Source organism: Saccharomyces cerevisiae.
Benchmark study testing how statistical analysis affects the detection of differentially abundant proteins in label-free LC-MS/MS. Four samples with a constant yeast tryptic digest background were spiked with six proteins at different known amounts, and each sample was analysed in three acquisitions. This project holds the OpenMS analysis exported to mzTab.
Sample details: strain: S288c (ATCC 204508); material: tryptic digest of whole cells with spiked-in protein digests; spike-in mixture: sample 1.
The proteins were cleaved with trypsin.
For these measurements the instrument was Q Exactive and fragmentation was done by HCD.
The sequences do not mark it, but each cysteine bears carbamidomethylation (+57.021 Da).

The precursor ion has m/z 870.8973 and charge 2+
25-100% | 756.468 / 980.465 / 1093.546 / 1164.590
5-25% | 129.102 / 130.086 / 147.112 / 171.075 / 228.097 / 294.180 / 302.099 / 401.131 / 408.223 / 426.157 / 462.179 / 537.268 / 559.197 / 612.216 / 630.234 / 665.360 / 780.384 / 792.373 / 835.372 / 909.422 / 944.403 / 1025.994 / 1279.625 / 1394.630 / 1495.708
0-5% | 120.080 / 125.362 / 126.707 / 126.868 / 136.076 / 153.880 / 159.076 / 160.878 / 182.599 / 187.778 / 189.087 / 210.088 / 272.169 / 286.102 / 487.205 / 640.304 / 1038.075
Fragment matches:
mz,ion
980.465,y8
1093.546,y9
1164.590,y10
780.384,y6
909.422,y7
665.360,y5
294.180,y2
408.223,y3
537.268,y4
129.102,y1-H2O
1279.625,y11
630.234,b7-H2O
1495.708,y13
228.097,b3-H2O
147.112,y1
1394.630,y12
130.086,y1-NH3
559.197,b6-H2O
302.099,internal DDA
171.075,internal TS-H2O
462.179,b5
640.304,y11++
189.087,internal TS
120.080,immonium F
159.076,b2
ID: GTSTDDAIAEDKENFK
Estimated probability: 99%
Other possibilities: none found
Formula: C72H113N19O31; Calculated mass: 1739.7850 Da; Precursor error: -2.8 ppm; Share of listed intensity explained: 77%; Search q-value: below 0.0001; Protein match: Protein EMP47 (EMP47, P43555); Residues: 359-374; Species: Saccharomyces cerevisiae; Residues the ladder does not order: G1-T2